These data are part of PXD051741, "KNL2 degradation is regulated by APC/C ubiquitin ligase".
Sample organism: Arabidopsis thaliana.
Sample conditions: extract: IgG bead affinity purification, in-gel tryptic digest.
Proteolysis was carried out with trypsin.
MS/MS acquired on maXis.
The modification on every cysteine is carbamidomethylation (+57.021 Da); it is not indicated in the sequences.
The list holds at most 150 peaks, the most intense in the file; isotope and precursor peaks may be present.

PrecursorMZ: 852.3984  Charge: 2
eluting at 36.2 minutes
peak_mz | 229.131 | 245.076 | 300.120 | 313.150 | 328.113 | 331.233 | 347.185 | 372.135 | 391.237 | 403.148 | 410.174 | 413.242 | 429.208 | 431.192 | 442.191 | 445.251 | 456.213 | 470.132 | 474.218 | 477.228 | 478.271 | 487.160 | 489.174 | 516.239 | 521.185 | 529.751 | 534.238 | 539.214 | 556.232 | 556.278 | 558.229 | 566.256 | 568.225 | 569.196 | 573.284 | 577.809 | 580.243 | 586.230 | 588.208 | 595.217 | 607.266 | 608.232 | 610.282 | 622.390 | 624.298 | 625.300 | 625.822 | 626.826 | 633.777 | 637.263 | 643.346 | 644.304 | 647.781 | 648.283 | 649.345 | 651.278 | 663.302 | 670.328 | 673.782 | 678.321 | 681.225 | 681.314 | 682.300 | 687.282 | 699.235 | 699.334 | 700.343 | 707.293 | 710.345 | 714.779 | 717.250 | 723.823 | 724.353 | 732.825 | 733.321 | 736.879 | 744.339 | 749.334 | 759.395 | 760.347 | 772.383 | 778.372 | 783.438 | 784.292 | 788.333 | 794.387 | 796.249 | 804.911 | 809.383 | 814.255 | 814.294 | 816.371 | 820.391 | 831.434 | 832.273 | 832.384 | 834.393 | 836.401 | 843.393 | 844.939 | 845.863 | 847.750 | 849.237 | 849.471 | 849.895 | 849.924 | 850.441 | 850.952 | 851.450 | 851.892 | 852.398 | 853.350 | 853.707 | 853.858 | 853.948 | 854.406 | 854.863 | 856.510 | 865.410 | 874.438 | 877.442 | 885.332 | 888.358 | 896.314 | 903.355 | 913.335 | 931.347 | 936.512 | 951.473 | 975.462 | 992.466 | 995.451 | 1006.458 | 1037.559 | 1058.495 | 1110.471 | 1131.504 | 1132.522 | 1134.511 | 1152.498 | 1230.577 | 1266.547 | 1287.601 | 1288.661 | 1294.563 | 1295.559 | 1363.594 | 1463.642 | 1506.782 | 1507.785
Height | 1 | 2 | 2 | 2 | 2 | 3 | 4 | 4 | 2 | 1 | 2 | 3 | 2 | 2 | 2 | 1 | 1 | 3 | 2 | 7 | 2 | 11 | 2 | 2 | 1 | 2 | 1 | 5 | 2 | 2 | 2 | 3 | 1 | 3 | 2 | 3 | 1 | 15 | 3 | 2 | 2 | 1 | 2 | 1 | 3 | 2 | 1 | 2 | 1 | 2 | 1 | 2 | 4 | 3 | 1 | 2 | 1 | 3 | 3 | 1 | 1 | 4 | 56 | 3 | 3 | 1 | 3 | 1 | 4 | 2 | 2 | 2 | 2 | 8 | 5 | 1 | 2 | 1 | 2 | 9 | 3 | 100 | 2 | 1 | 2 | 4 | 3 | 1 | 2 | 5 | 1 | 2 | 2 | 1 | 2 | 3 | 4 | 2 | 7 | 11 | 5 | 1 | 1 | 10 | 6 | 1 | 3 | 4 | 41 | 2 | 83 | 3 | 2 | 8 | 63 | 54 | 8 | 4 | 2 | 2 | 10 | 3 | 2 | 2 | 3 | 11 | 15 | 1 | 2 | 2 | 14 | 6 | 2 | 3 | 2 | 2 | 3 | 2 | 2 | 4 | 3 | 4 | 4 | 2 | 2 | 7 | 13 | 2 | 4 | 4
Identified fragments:
865.410,y7+
1131.504,y9+ +HE
566.256,y9++
1230.577,y10+ +V
1287.601,y11+ +G
644.304,y11++
474.218,b5+
573.284,b6+ +V
710.345,b7+ +H
456.213,b5-H2O+
843.393,precursor-H2O++
852.398,precursor++
Match: DSTIGVHEETMESLR [90%]
Modified residues: none; Formula: C69H114N20O28S; Error: -0.6 ppm; Intensity explained: 13%; Bonds covered: 5 of 14; Measured neutral mass: 1702.782 Da; Stretches of unproven order: D1-I4, E9-R15